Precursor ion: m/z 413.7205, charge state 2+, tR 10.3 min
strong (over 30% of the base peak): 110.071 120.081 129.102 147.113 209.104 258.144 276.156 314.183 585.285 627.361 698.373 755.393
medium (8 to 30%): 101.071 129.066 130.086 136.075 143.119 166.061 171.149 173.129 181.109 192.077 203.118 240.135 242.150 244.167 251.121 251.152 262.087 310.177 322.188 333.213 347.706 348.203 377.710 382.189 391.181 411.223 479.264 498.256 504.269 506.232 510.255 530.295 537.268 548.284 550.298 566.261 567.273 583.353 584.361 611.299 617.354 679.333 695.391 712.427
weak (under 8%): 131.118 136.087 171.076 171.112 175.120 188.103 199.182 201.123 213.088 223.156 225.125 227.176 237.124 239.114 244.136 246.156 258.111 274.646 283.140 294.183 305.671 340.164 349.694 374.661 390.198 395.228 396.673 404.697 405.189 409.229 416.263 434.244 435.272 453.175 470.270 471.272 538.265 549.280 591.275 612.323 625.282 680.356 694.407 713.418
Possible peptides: {"AGLSSTYK": "almost certain, 99%"}
Modifications: none
Molecular formula: C36H59N9O13
Mass error: +3.9 ppm
Share of listed intensity explained: 37%
Bonds covered: 7 of 7
Observed mass: 825.426 Da
Peak labels:
  147.11 y1 +K
  310.18 y2 +Y
  411.22 y3 +T
  498.26 y4 +S
  585.29 y5 +S
  698.37 y6 +L
  349.69 y6++
  755.39 y7 +G
  129.07 b2 +AG
  242.15 b3 +L
  129.10 y1-H2O
  130.09 y1-NH3
  567.27 y5-H2O
  680.36 y6-H2O
  101.07 a2
  240.14 int(GLS-H2O)
  258.14 int(GLS)
  136.08 immonium Y

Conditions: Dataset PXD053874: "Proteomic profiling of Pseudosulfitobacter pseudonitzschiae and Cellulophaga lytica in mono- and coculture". Species in the dataset: Cellulophaga lytica and Pseudosulfitobacter pseudonitzschiae. Cells harvested from RMAR agar plates, lysed in SDS/DTT buffer by sonication, digested using protein aggregation capture on microparticles; nano-LC (nLC1000) Orbitrap Exploris 480 data-dependent MS/MS, label-free quantification with MaxQuant. Sample details: material: cells from agar colonies; medium: RMAR agar (1.2% agar). The enzyme used for digestion was trypsin. Run on Orbitrap Exploris 480, fragmented with HCD.